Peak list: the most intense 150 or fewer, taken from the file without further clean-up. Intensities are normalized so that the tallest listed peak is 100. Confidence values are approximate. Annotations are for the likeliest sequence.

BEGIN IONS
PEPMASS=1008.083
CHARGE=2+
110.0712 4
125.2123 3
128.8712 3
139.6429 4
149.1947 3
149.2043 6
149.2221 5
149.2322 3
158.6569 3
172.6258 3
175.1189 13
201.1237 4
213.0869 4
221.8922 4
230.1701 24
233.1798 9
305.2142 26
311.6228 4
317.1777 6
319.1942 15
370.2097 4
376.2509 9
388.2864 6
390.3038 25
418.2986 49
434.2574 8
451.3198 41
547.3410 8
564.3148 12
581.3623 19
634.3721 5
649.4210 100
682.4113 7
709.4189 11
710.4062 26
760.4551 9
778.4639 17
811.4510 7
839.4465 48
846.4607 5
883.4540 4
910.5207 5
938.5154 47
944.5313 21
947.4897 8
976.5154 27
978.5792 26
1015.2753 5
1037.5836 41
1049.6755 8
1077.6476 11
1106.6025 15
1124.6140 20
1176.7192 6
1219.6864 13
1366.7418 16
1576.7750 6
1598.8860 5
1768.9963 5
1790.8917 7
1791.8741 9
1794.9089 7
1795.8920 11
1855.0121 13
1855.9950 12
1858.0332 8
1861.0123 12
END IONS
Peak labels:
  201.12 internal SL
  305.21 cleaved tag
  390.30 a1+
  418.30 b1+
  451.32 y1+
  581.36 b2+
  649.42 y3+
  682.41 a3+
  710.41 b3+
  760.46 y4-H2O+
  778.46 y4+
  811.45 a4+
  839.45 b4+
  910.52 a5+
  938.52 b5+
  978.58 y6+
  1037.58 b6+
  1077.65 y7+
  1106.60 b7-H2O+
  1124.61 b7+
  1176.72 y8+
  1219.69 b8-H2O+
  1366.74 b9+
Top hit: [TMTpro]-LYEEVVSLEPTK[TMTpro] - 0.99
Molecular formula: C80[13C]14H153N15[15N]4O28
Cleavages seen: 10 of 11
Protein: Dynein, axonemal, heavy chain 9 (Dnah9, B1AR51)
Protein's organism: Mus musculus

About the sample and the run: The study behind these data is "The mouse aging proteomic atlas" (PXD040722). The sample originates from Mus musculus. Experimental condition: strain: C57BL/6J; genotype: wild type; mixed in run: ages 6, 15, 24 and 30 months. The digestion used trypsin. Instrument of acquisition: Orbitrap Fusion Lumos.